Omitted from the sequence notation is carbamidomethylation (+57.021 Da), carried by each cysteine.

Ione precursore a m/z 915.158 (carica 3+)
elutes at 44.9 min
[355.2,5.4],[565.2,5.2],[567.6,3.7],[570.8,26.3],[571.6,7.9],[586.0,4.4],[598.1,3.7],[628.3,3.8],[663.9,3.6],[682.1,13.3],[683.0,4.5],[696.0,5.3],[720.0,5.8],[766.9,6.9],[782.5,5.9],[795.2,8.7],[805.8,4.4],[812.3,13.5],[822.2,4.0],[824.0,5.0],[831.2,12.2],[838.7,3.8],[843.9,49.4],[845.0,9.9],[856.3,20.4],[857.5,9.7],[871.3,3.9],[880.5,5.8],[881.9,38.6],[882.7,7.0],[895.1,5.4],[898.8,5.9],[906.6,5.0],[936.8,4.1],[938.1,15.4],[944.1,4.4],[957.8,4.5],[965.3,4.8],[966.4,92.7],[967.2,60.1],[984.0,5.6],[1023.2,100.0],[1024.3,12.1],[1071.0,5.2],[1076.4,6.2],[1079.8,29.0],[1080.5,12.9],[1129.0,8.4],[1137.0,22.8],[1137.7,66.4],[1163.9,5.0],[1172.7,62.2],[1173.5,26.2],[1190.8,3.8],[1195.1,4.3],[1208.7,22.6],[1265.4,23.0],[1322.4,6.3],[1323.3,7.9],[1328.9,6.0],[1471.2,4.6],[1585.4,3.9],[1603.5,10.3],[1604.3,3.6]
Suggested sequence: VDNAADILGLTEYLDRKPAALSGGQR - very high, 99%
Modifications: none | Elemental formula: C118H195N35O40 | Bonds covered: 14 of 25 | Protein match: Carbohydrate ABC transporter ATP-binding protein (CUT1 family) (C8U37_11175, A0A2T5IJI8) | Location: 116-141 | Observed mass: 2742.452 Da
Fragment ions:
570.8  y11++
586.0  b6
628.3  y12++
682.1  b7-NH3
683.0  b7-NH3 13C
795.2  b8-NH3
805.8  y23+++
812.3  b8
831.2  y15++
843.9  y24+++
856.3  y9
871.3  b16-H2O++
880.5  b16++
881.9  y16++
938.1  y17++
965.3  b10-NH3
966.4  y18++
1023.2  y19++
1079.8  y20++
1137.0  y21++
1172.7  y22++
1265.4  y24++
1603.5  b15
1604.3  b15 13C

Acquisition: Sample source (organism): Trichococcus patagoniensis. The sample: strain: DSM 18806T; material: cells; treatment: growth at 30 °C; extract: French press lysate, in-gel tryptic digest; fraction: gel slice b. The proteins underwent trypsin digestion. Instrument: LTQ Orbitrap (fragmentation by CID). Expect fragment mass errors of up to 0.5 m/z.